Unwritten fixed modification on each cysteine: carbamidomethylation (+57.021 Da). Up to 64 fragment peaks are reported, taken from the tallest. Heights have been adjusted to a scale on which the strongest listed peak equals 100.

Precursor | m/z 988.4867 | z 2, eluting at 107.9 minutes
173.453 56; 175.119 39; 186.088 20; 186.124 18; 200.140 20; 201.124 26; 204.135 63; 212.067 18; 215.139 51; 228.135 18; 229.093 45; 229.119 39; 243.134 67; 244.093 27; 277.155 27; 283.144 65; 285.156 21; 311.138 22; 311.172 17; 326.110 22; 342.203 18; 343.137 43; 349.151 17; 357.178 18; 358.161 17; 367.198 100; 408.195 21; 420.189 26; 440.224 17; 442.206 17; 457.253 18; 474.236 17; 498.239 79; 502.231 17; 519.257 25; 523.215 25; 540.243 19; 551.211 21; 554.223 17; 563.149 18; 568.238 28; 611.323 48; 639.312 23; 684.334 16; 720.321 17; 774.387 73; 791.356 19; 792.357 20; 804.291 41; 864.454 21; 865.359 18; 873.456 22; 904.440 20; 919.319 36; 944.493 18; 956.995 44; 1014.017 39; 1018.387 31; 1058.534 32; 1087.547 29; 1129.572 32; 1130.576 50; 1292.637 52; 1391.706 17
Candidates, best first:
#1 LENNNVYANAVYLMYGK (near certain, 99%)
Modified residues: none | Chemical formula: C89H134N22O27S | Mass error: +4.0 ppm | Explained intensity: 44% | Backbone bonds with an ion: 13 of 16 | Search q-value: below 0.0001 | Protein: Methyltransferase domain protein (HMPREF0397_0624, D5RBN9) | Location: 384-400 | Precursor neutral mass: 1974.959 Da | Order taken from the database: L1-E2, G16-K17
Labelled peaks:
173.453 56 (?); 175.119 39 (?); 186.088 20 (?); 186.124 18 (y2-H2O); 200.140 20 (?); 201.124 26 (?); 204.135 63 (y2); 212.067 18 (?); 215.139 51 (a2); 228.135 18 (?); 229.093 45 (?); 229.119 39 (?); 243.134 67 (b2); 244.093 27 (?); 277.155 27 (?); 283.144 65 (?); 285.156 21 (internal NAV); 311.138 22 (?); 311.172 17 (?); 326.110 22 (?); 342.203 18 (?); 343.137 43 (internal NNN); 349.151 17 (internal YAN); 357.178 18 (b3); 358.161 17 (?); 367.198 100 (y3); 408.195 21 (internal YLM); 420.189 26 (internal YANA); 440.224 17 (?); 442.206 17 (internal NNNV); 457.253 18 (?); 474.236 17 (?); 498.239 79 (y4); 502.231 17 (?); 519.257 25 (?); 523.215 25 (?); 540.243 19 (?); 551.211 21 (?); 554.223 17 (?); 563.149 18 (?); 568.238 28 (b5-NH3); 611.323 48 (y5); 639.312 23 (?); 684.334 16 (b6); 720.321 17 (?); 774.387 73 (y6); 791.356 19 (?); 792.357 20 (?); 804.291 41 (?); 864.454 21 (?); 865.359 18 (?); 873.456 22 (y7); 904.440 20 (?); 919.319 36 (?); 944.493 18 (y8); 956.995 44 (?); 1014.017 39 (?); 1018.387 31 (?); 1058.534 32 (y9); 1087.547 29 (?); 1129.572 32 (y10); 1130.576 50 (?); 1292.637 52 (y11); 1391.706 17 (y12)

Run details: Derived from Fusobacterium nucleatum subsp. nucleatum ATCC 23726. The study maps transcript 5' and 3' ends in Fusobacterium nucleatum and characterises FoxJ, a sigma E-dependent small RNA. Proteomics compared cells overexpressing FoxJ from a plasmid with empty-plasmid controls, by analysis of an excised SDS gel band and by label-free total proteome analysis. Recorded for this sample: strain: ATCC 23726; material: cells; genome: NZ_CP028109.1. Digestion enzyme: trypsin. Instrument: Orbitrap Fusion, HCD.